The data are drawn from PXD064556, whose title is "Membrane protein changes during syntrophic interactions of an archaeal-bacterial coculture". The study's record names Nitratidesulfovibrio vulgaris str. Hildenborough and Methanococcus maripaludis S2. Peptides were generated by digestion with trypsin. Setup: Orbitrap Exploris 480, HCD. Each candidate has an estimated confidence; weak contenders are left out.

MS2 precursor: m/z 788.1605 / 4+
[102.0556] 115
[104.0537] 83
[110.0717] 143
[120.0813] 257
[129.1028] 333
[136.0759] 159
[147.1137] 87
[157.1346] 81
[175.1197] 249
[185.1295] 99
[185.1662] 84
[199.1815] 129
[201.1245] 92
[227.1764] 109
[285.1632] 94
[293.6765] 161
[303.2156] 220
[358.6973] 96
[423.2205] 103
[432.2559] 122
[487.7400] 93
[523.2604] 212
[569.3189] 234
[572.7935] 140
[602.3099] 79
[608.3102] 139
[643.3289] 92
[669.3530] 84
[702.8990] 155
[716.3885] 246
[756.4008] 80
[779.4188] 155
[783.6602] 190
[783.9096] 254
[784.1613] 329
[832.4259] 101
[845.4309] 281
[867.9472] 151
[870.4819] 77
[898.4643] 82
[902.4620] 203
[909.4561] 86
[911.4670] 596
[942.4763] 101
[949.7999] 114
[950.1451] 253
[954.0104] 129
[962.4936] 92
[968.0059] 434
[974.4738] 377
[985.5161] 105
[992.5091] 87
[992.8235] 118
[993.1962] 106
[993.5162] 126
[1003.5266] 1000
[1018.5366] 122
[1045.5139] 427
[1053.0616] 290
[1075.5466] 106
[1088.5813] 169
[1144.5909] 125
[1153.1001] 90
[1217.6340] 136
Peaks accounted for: 102.06 (immonium E); 110.07 (immonium H); 120.08 (immonium F); 136.08 (immonium Y); 157.13 (a2); 175.12 (y1); 185.13 (b2); 201.12 (internal-SI); 285.16 (y4 2+); 303.22 (y2); 358.70 (y5 2+); 423.22 (y6 2+); 432.26 (y3); 487.74 (y7 2+); 523.26 (y8 2+); 569.32 (y4); 572.79 (y9 2+); 608.31 (y10 2+); 669.35 (b18 3+); 716.39 (y5); 783.66 (prec-H2O 4+); 783.91 (prec-NH3 4+); 784.16 (prec-NH3 4+ isotope); 832.43 (b14 2+); 845.43 (y6); 867.95 (b15 2+); 902.46 (b16-H2O 2+); 911.47 (b16 2+); 949.80 (b25 3+); 968.01 (b17 2+); 974.47 (y7); 992.51 (b26 3+); 1003.53 (b18 2+); 1045.51 (y8); 1053.06 (b19 2+); 1088.58 (b20 2+); 1144.59 (y9); 1153.10 (b21 2+); 1217.63 (b22 2+)
Assignment: IAREEGYEEIARVFASIAVAEEFHEKR, 0.99
Molecular formula: C140H217N39O44
Monoisotopic mass: 3148.5942 Da
Intensity explained: 73%
Protein match: Rubrerythrin (rbr, P24931)
Location: 108-134
Taxon: Nitratidesulfovibrio vulgaris
Precursor neutral mass: 3148.613 Da
Order not shown by the fragments: I1-A2, R3-F14